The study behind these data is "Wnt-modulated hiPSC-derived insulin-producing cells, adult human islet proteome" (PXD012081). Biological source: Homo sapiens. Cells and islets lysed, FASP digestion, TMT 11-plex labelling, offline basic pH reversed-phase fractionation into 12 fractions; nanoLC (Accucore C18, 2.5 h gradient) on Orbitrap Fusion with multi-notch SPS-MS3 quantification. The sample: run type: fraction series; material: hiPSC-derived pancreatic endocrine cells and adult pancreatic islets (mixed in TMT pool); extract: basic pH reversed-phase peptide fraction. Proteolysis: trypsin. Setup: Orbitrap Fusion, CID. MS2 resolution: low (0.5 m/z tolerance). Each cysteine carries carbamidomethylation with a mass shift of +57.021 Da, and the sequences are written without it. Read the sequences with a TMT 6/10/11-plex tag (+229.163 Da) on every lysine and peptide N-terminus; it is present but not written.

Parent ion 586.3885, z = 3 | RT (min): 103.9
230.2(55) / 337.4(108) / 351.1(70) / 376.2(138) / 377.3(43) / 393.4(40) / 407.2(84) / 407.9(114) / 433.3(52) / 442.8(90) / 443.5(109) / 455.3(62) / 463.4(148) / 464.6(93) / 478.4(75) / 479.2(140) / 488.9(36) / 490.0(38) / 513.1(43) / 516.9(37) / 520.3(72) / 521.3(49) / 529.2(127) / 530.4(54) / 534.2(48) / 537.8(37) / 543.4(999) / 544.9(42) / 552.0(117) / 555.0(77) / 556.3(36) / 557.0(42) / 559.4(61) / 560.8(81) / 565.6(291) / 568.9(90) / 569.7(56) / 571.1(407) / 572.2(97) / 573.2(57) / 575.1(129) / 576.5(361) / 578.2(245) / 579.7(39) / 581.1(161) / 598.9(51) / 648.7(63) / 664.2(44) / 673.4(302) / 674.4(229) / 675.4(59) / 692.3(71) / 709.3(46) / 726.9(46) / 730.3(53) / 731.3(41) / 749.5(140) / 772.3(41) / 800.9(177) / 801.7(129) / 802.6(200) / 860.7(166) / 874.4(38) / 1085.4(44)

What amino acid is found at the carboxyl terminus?
K, lysine.

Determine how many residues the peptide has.
Number of residues: 10.

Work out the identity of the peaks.
576.5 y3, 673.4 y4, 802.6 y5, 463.4 y2, 376.2 y1, 337.4 y4 2+, 442.8 b4 2+, 478.4 b5 2+, 377.3 y1 13C

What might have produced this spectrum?
KLLAAEPLSK - 0.99

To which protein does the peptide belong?
Procollagen galactosyltransferase 1 (COLGALT1, Q8NBJ5), residues 508 to 517.

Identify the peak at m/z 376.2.
m/z 376.2 is y1: the last residue (K), charge 1+.

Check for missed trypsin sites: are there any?
After K1; 1 in total.

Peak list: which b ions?
b4 and b5.